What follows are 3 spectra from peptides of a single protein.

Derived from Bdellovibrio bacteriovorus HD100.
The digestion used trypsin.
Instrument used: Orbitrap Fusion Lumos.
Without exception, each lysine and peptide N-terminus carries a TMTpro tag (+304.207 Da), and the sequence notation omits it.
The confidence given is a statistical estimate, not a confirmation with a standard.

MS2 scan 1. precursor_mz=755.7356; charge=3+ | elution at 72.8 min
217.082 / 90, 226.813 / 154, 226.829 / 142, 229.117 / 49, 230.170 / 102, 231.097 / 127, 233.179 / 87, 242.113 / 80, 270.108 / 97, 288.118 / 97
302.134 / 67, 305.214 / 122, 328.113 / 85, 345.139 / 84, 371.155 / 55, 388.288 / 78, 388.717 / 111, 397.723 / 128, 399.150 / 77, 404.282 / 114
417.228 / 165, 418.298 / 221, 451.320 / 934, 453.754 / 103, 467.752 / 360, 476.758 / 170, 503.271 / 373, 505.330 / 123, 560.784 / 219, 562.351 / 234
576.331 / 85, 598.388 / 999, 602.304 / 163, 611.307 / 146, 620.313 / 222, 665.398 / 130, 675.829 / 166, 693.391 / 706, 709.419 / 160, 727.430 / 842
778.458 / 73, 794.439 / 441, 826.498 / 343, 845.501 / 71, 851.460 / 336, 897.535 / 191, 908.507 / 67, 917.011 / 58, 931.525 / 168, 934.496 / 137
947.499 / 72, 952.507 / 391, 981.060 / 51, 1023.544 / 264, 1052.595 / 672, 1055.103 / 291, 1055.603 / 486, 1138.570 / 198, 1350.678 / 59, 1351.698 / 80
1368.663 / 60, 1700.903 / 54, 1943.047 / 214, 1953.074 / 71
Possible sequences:
#1 LSGMTGTADTEAVEFK: secure
What each peak is: 217.082 (internal DT) | 229.117 (internal VE) | 231.097 (internal TE) | 270.108 (internal TAD-H2O) | 288.118 (internal TAD) | 302.134 (internal TEA) | 305.214 (intact tag) | 345.139 (internal GTAD) | 418.298 (b1+) | 451.320 (y1+) | 505.330 (b2+) | 562.351 (b3+) | 598.388 (y2+) | 665.398 (a4+) | 693.391 (b4+) | 709.419 (y3-H2O+) | 727.430 (y3+) | 794.439 (b5+) | 826.498 (y4+) | 851.460 (b6+) | 897.535 (y5+) | 934.496 (b7-H2O+) | 952.507 (b7+) | 1023.544 (b8+) | 1138.570 (b9+) | 1368.663 (b11+)

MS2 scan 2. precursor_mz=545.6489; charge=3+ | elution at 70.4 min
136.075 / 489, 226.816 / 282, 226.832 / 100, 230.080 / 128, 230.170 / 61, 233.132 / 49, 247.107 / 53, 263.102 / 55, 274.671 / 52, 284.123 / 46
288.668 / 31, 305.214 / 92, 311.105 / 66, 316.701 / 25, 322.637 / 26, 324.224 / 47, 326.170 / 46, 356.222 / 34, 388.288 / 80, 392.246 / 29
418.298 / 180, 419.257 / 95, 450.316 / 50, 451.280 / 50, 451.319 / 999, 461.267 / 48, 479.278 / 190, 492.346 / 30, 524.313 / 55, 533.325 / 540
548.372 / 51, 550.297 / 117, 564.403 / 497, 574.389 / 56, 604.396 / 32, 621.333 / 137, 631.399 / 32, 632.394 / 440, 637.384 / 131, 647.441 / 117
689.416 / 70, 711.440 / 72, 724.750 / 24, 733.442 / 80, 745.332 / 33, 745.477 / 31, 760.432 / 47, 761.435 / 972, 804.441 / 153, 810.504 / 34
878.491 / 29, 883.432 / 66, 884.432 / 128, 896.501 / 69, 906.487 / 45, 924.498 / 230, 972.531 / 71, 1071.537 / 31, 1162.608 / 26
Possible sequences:
#1 LDVEYM(+15.99)IK: secure
What each peak is: 136.075 (immonium Y) | 305.214 (intact tag) | 311.105 (internal YM(+15.99)) | 324.224 (y3-CH4SO++) | 356.222 (y3++) | 418.298 (b1+) | 451.319 (y1+) | 524.313 (parent-CH4SO+++) | 533.325 (b2+) | 564.403 (y2+) | 604.396 (a3+) | 632.394 (b3+) | 647.441 (y3-CH4SO+) | 711.440 (y3+) | 733.442 (a4+) | 761.435 (b4+) | 810.504 (y4-CH4SO+) | 896.501 (a5+) | 906.487 (b5-H2O+) | 924.498 (b5+) | 1071.537 (b6+)

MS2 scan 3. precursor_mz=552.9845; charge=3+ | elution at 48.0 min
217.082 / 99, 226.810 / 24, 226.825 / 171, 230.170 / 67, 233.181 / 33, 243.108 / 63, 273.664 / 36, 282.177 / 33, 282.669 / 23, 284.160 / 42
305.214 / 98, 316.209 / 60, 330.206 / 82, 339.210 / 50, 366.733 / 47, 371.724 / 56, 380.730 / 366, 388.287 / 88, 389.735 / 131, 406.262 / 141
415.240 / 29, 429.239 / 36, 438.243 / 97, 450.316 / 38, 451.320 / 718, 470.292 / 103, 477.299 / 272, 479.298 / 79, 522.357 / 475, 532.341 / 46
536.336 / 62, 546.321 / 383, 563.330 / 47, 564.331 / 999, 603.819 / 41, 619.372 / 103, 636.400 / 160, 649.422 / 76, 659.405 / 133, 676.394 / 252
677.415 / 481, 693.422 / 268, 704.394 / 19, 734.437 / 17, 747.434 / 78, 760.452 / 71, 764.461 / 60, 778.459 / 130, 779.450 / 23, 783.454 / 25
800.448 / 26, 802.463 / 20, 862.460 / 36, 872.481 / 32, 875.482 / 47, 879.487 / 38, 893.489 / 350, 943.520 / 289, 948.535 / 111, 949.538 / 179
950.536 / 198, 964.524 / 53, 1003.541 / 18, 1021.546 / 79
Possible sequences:
#1 TASLTDAGNAK: secure
What each peak is: 217.082 (internal TD) | 243.108 (internal AGN) | 305.214 (intact tag) | 406.262 (b1+) | 451.320 (y1+) | 477.299 (b2+) | 522.357 (y2+) | 536.336 (a3+) | 546.321 (b3-H2O+) | 564.331 (b3+) | 619.372 (y3-NH3+) | 636.400 (y3+) | 649.422 (a4+) | 659.405 (b4-H2O+) | 676.394 (y4-NH3+) | 677.415 (b4+) | 693.422 (y4+) | 747.434 (y5-NH3+) | 760.452 (b5-H2O+) | 764.461 (y5+) | 778.459 (b5+) | 862.460 (y6-NH3+) | 875.482 (b6-H2O+) | 879.487 (y6+) | 893.489 (b6+) | 964.524 (b7+) | 1003.541 (b8-H2O+) | 1021.546 (b8+)

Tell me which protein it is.
Protein translocase subunit SecA (secA, Q6MR29).

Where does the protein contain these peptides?
TASLTDAGNAK (260-270), LDVEYMIK (304-311), LSGMTGTADTEAVEFK (369-384).

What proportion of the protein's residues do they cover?
They cover 35 of 889 residues (4%).